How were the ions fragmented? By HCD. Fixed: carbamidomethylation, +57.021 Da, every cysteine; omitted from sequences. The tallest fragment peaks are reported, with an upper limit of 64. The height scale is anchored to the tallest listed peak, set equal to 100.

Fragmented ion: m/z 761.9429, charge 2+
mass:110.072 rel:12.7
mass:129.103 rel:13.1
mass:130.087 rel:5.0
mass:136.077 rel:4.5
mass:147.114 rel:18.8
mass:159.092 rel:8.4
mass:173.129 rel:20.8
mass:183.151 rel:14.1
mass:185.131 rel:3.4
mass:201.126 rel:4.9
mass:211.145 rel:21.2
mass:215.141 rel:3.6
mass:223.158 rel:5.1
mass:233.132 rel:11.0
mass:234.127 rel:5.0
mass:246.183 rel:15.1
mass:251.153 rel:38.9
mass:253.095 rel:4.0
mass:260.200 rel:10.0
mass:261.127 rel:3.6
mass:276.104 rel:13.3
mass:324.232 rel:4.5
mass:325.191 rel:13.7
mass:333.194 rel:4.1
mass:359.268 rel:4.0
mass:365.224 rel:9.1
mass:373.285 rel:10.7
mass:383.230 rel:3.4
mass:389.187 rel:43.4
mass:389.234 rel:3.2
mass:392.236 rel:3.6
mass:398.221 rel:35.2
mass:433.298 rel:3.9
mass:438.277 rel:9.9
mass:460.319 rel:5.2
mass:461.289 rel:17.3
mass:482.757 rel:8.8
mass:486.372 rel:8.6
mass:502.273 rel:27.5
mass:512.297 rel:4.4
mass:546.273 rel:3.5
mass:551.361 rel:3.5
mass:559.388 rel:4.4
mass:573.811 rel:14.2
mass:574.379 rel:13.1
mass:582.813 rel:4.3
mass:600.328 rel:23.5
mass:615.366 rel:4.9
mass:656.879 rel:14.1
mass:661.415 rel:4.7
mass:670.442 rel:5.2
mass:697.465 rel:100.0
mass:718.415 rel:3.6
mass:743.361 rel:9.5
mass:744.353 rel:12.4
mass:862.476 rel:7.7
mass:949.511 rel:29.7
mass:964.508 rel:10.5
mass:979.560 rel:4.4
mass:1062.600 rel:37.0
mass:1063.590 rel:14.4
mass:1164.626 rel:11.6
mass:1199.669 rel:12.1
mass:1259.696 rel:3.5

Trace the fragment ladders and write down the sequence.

In neutral form, the 2+ precursor at m/z 761.9429 has a mass of 1521.871 Da.

Stepping through the y ions from the C-terminus, beginning from water plus a proton (19.018):
y1 147.114: +128.096 = K
y2 246.183: +99.069 = V
y3 359.268: +113.085 = L/I
y4 460.319: +101.051 = T
y5 559.388: +99.069 = V
y 862.476: +303.088 = an unread stretch
y 949.511: +87.035 = S
y 1062.600: +113.089 = L/I
y 1199.669: +137.069 = H
Mass difference, last y ion to MH+: 323.21 = an unread stretch

With a proton (1.007) as the starting point, the b ladder from the N-terminus reads:
b2 211.145: +210.138 = tentatively L/I + P, order unknown
b3 324.232: +113.087 = L/I
b4 461.289: +137.057 = H
b5 574.379: +113.090 = L/I
b6 661.415: +87.036 = S
b 964.508: +303.093 = an unread stretch
b 1063.590: +99.082 = V
b 1164.626: +101.036 = T
Subtract the last b ion from the whole peptide (MH+, less water): 340.24 = an unread stretch

Sequence with mass gaps: [210.138 Da]LHLS[303.093 Da]VTLVK. L = Leu or Ile.

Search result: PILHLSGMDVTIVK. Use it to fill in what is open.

Gap 210.138 -> PI (210.137)
Gap 303.093 -> GMD (303.089)
Total: 1521.859 Da calculated, 1521.871 Da from the precursor.

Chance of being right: 99%
Matched peaks:
ion	m/z
immonium H	110.072
y1-H2O	129.103
y1-NH3	130.087
y1	147.114
a2	183.151
b2	211.145
y2	246.183
SGM internal	276.104
b3	324.232
y3	359.268
LSGM internal	389.187
a4	433.298
y4	460.319
b4	461.289
b9²⁺	482.757
y5	559.388
b11-H2O²⁺	573.811
b5	574.379
b11²⁺	582.813
y11²⁺	600.328
y12²⁺	656.879
b6	661.415
b7	718.415
y8	862.476
y9	949.511
b9	964.508
y10	1062.600
b10	1063.590
b11	1164.626
y11	1199.669
b12-H2O	1259.696